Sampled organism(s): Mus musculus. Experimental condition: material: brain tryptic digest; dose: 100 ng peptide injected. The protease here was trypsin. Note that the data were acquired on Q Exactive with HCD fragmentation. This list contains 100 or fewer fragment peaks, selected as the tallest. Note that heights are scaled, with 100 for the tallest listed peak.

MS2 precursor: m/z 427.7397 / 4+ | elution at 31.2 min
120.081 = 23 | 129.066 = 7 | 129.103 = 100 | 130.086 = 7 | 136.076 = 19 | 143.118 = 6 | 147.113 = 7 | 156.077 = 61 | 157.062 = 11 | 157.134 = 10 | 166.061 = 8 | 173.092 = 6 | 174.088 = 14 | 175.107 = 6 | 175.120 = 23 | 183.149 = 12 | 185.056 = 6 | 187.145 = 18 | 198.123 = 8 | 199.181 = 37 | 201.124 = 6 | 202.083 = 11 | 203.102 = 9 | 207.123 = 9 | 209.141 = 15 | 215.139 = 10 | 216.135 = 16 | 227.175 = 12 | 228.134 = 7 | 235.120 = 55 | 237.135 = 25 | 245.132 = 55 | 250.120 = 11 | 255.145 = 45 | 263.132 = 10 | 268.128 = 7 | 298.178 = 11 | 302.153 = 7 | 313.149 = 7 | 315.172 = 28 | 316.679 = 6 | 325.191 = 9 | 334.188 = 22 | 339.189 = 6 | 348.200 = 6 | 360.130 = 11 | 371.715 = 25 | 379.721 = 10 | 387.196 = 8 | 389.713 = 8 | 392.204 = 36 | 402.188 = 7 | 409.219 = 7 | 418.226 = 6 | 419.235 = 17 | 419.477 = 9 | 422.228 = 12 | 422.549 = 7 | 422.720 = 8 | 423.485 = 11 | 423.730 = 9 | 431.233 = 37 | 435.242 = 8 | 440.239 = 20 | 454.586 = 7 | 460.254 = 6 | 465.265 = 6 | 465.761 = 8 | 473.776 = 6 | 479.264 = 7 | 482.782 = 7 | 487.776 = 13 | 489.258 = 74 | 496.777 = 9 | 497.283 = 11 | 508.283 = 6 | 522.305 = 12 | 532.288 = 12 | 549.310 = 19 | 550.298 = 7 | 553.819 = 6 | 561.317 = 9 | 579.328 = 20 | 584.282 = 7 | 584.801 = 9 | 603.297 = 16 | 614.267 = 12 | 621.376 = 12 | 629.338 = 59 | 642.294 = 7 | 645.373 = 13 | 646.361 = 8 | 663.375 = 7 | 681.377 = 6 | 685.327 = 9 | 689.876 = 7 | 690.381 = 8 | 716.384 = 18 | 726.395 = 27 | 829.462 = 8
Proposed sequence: NSKPIHTTILNPHVH
How sure: firm
Runners-up: none close
Mods: none
Precursor error: +4.7 ppm
Explained intensity: 38%
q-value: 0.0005
Measured neutral mass: 1706.930 Da
Peptide ends: one end was not made by the enzyme
Order not shown by the fragments: N1-S2, P4-H6
Peak identities:
| m/z | ion |
|---|---|
| 489.258 | y4 |
| 156.077 | y1 |
| 245.132 | y4++ |
| 255.145 | y2 |
| 431.233 | b8-H2O++ |
| 392.204 | y3 |
| 237.135 | y2-H2O |
| 334.188 | internal-PHV |
| 440.239 | b8++ |
| 716.384 | y6 |
| 603.297 | y5 |
| 174.088 | a2 |
| 487.776 | b9-H2O++ |
| 522.305 | b5-H2O |
| 202.083 | b2 |
| 423.485 | precursor-NH3++++ |
| 496.777 | b9++ |
| 829.462 | y7 |
| 389.713 | b7++ |
| 690.381 | y12++ isotope |
| 465.761 | y8++ |
| 313.149 | b3-NH3 |
| 550.298 | internal-PIHTT |
| 689.876 | y12++ |
| 409.219 | b4-H2O |
| 302.153 | y5++ |
| 681.377 | y12-NH3++ |
| 348.200 | internal-PIH |
| 460.254 | y12+++ |
| 339.189 | b6++ |
| 185.056 | b2-NH3 |